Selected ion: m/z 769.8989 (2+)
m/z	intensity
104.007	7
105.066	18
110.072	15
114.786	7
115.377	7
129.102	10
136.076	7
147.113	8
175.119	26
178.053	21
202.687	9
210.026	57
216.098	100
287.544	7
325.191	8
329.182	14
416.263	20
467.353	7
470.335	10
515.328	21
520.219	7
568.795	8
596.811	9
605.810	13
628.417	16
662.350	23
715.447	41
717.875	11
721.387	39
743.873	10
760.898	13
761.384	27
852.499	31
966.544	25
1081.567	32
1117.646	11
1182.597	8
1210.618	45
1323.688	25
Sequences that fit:
1. SQIEDNHSIVQLR (confident)
PTMs: none
Calculated mass: 1537.7849 Da
Precursor error: -1.1 ppm
Intensity explained: 66%
Bonds covered: 10 of 12
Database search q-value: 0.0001
Order not shown by the fragments: S1-Q2, Q11-L12
Annotation:
mz,ion
175.119,y1
416.263,y3
515.328,y4
628.417,y5
715.447,y6
852.499,y7
966.544,y8
1081.567,y9
1210.618,y10
605.810,y10++
1323.688,y11
662.350,y11++
216.098,b2
329.182,b3
596.811,y10-H2O++
717.875,y12-NH3++
760.898,parent-H2O++
761.384,parent-NH3++
110.072,Imm-H

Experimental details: Protease for the digest: trypsin. Peptides were fragmented with HCD and the spectra were recorded on Q Exactive.